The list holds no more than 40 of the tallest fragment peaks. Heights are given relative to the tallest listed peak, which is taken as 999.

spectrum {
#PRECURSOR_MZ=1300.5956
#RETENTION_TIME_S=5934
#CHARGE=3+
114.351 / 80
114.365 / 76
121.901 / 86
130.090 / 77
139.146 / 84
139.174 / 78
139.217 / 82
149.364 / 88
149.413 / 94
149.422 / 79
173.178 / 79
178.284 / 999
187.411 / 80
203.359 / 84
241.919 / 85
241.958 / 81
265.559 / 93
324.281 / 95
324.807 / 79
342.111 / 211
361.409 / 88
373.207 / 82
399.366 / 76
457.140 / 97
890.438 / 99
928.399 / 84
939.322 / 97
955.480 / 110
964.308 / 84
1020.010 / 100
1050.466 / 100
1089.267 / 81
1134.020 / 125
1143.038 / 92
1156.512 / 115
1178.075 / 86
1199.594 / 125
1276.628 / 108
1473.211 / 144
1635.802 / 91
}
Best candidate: STLAESSDHVEKSPQSLLQDMLATGGFLQGDEADC(cam)Y
Match confidence: possible, 60%
Runners-up: none of these, possible, 40%
Fragment ions: y2 (342.11), y3 (457.14), b4 (373.21), b9 (928.40), b11 (1156.51), b18++ (955.48), y8-H2O (939.32), b21-NH3++ (1134.02), b24-NH3++ (1276.63)

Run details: The origin of the sample is Homo sapiens. The study asks how the lysosomal protein TMEM55B coordinates cellular responses to oxidative stress. GFP-tagged TMEM55B (wild type or the PPXY-motif mutant P66A) was immunoprecipitated from U2OS cells treated with or without sodium arsenite, and the interactors and ubiquitination sites of TMEM55B were identified by mass spectrometry. Recorded for this sample: strain: U2OS; material: cells; genotype: overexpression of TMEM55B-GFP; extract: GFP immunoprecipitation, gel bands. For digestion, trypsin was used. The measurements used Orbitrap Fusion Lumos as the mass spectrometer and HCD for fragmentation.